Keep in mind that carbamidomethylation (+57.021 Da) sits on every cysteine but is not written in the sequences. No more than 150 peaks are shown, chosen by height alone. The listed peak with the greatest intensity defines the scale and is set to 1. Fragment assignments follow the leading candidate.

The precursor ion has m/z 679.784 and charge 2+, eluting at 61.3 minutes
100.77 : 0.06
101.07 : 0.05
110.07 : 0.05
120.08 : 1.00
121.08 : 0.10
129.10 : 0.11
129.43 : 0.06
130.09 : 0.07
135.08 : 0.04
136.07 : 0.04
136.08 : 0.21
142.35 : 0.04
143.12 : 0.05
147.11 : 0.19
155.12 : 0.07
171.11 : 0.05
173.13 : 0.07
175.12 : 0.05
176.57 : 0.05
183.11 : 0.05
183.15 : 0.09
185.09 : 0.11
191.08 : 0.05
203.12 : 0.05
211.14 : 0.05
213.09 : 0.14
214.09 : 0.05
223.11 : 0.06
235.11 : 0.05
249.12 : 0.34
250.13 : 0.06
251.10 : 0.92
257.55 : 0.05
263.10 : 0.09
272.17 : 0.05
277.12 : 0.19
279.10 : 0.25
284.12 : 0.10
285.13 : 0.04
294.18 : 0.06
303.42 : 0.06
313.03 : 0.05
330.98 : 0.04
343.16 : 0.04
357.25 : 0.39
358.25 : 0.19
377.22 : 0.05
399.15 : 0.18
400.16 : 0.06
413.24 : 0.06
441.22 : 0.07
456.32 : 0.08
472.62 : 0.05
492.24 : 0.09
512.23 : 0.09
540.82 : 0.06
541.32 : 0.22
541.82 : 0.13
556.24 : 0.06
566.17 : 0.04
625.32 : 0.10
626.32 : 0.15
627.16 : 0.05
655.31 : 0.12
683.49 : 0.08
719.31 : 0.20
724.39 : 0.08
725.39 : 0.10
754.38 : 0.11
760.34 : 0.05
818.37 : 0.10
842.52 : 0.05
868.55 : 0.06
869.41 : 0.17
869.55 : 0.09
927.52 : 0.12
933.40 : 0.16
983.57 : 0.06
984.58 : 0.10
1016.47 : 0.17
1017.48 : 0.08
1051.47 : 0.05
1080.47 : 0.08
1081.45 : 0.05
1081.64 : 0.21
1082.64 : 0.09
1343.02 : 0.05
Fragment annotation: 147.11 is y1 +K, 294.18 is y2 +F, 441.22 is y3 +M(+15.99), 556.24 is y4 +D, 719.31 is y5 +Y, 818.37 is y6 +V, 933.40 is y7 +D, 1080.47 is y8 +F, 279.10 is b2 +DY, 129.10 is y1-H2O, 130.09 is y1-NH3, 377.22 is y3-CH4SO, 492.24 is y4-CH4SO, 655.31 is y5-CH4SO, 754.38 is y6-CH4SO, 869.41 is y7-CH4SO, 1016.47 is y8-CH4SO, 251.10 is a2, 120.08 is immonium F, 136.08 is immonium Y, 121.08 is immonium F isotope, 1017.48 is y8-CH4SO isotope
Likeliest peptide: DYFDVYDM(+15.99)FK
Match probability: 0.99
Chemical formula: C64H83N11O20S
Intensity explained: 44%
Cleavages seen: 8 of 9
Protein match: Epoxide hydrolase EphG (ephG, O33283)
Probable second peptide in the scan: FEPDADLLVPLK, 2+, precursor 678.87. Ions: 277.12 is b2, 357.25 is y3, 456.32 is y4, 868.55 is y8, 983.57 is y9

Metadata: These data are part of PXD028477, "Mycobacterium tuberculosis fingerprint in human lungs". Species listed for the study: Homo sapiens and Mycobacterium tuberculosis H37Rv. Sample details: material: exhaled breath condensate; extract: total protein, trypsin digest. Proteins were subjected to digestion with trypsin. Note that the instrument was Q Exactive HF-X.